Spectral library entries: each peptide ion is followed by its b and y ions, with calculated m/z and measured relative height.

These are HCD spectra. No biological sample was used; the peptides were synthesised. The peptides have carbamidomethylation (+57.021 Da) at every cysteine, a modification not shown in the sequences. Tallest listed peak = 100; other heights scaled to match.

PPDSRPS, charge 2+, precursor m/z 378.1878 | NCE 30
106.050	3	y1
195.113	1	b2
203.103	5	y2
277.140	1	b5^2
310.140	1	b3
329.661	67	y6^2
359.204	1	y3
446.236	41	y4
561.263	21	y5
658.315	100	y6

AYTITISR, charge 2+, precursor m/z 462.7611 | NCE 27
175.119	4	y1
235.108	35	b2
262.151	7	y2
295.187	1	y5^2
336.155	18	b3
345.711	2	y6^2
375.235	14	y3
427.243	2	y7^2
476.283	87	y4
589.367	39	y5
690.414	100	y6
853.478	2	y7

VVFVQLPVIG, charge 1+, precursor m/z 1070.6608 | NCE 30
189.123	8	y2
199.144	28	b2
288.192	2	y3
346.213	100	b3
385.245	46	y4
445.281	43	b4
498.329	17	y5
573.340	39	b5
686.424	44	b6
783.476	6	b7
882.545	5	b8

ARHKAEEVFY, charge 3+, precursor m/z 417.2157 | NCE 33
182.081	100	y1
228.146	9	b2
247.153	4	b4^2
282.672	6	b5^2
329.150	12	y2
347.193	15	b6^2
365.204	19	b3
411.714	58	b7^2
461.249	61	b8^2
493.299	9	b4
534.783	12	b9^2
564.336	7	b5
693.379	12	b6
822.422	19	b7
921.490	7	b8

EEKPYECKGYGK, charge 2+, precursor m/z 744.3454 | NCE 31
147.113	3	y1
204.134	12	y2
259.092	5	b2
367.198	5	y3
387.187	3	b3
424.219	11	y4
551.255	17	y9^2
552.314	5	y5
615.303	35	y10^2
671.293	6	b11^2
679.824	6	y11^2
712.345	13	y6
776.346	2	b6
841.387	9	y7
1004.451	9	y8
1064.472	2	b8
1101.503	100	y9
1229.598	3	y10
1284.557	2	b10

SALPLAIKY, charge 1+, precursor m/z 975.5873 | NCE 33
159.076	5	b2
272.160	18	b3
310.176	44	y2
369.213	29	b4
423.260	15	y3
482.297	21	b5
494.297	16	y4
553.334	100	b6
666.419	23	b7
704.434	60	y6
794.513	2	b8
817.518	8	y7

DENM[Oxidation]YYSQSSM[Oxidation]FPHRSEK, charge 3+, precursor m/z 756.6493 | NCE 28
147.113	7	y1
245.077	39	b2
276.155	3	y2
328.677	2	y5^2
359.120	37	b3
363.187	6	y3
377.204	9	y6^2
450.738	4	y7^2
506.155	35	b4
519.289	7	y4
567.772	8	y9^2
611.288	20	y10^2
656.347	6	y5
669.218	5	b5
675.317	22	y11^2
718.833	82	y12^2
753.400	27	y6
800.365	100	y13^2
881.896	89	y14^2
900.469	6	y7
955.414	21	y15^2
1012.435	19	y16^2
1221.568	4	y10

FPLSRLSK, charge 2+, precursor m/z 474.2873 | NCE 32
147.113	3	y1
234.145	2	y2
245.128	6	b2
352.227	3	y6^2
400.753	100	y7^2
590.362	17	y5
703.446	27	y6
800.499	14	y7

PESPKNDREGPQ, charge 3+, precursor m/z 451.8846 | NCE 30
147.076	36	y1
227.103	35	b2
244.129	17	y2
270.145	4	b5^2
301.151	5	y3
314.135	23	b3
327.166	4	b6^2
384.680	6	b7^2
462.730	5	b8^2
472.233	10	y8^2
520.760	42	y9^2
527.252	6	b9^2
539.282	5	b5
555.762	100	b10^2
564.276	47	y10^2
586.294	11	y5
604.289	18	b11^2
628.797	28	y11^2
701.321	18	y6
815.364	28	y7
943.459	4	y8

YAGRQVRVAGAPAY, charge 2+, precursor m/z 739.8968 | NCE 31
182.081	9	y1
235.108	6	b2
253.118	6	y2
292.129	2	b3
350.171	75	y3
416.233	10	b7^2
421.208	4	y4
448.230	9	b4
465.767	2	b8^2
478.230	2	y5
501.286	5	b9^2
529.796	9	b10^2
549.267	2	y6
565.315	18	b11^2
576.289	5	b5
613.841	6	b12^2
622.847	6	y12^2
648.335	2	y7
649.360	18	b13^2
658.365	100	y13^2
675.357	5	b6
804.436	5	y8
903.505	5	y9
1031.563	10	y10
1129.623	2	b11

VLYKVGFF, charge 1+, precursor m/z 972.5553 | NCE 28
213.160	26	b2
313.155	2	y2
376.223	30	b3
469.245	3	y4
504.318	41	b4
597.340	39	y5
603.386	100	b5
660.408	38	b6
760.403	27	y6
807.476	48	b7
873.487	4	y7

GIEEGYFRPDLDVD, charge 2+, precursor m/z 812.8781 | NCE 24
134.045	6	y1
171.113	81	b2
233.113	72	y2
300.155	57	b3
348.140	15	y3
429.198	32	b4
486.219	18	b5
582.770	4	b10^2
639.312	9	b11^2
649.283	31	b6
663.304	5	y11^2
673.304	77	y6
696.825	69	b12^2
727.825	27	y12^2
746.359	99	b13^2
784.367	7	y13^2
796.351	18	b7
829.405	63	y7
952.452	100	b8
976.473	88	y8
1139.537	37	y9
1164.532	15	b10
1196.558	100	y10
1277.616	31	b11
1325.601	62	y11
1392.643	82	b12
1454.643	29	y12

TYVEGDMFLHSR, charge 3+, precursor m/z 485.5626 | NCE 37
175.119	35	y1
200.109	10	y3^2
256.651	7	y4^2
262.151	52	y2
265.118	56	b2
330.185	11	y5^2
395.705	10	y6^2
399.210	100	y3
453.219	4	y7^2
481.729	11	y8^2
512.294	89	y4
546.251	7	y9^2
595.785	2	y10^2
659.362	78	y5
790.403	52	y6
905.430	15	y7
962.451	73	y8
1091.494	35	y9

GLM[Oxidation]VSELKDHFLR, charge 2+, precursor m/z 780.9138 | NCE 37
171.113	35	b2
175.119	37	y1
288.203	8	y2
318.148	42	b3
435.271	11	y3
464.772	6	y7^2
572.330	100	y4
572.809	22	y9^2
622.343	14	y10^2
687.357	32	y5
815.452	39	y6
928.536	37	y7
1057.579	26	y8
1144.611	79	y9
1243.679	35	y10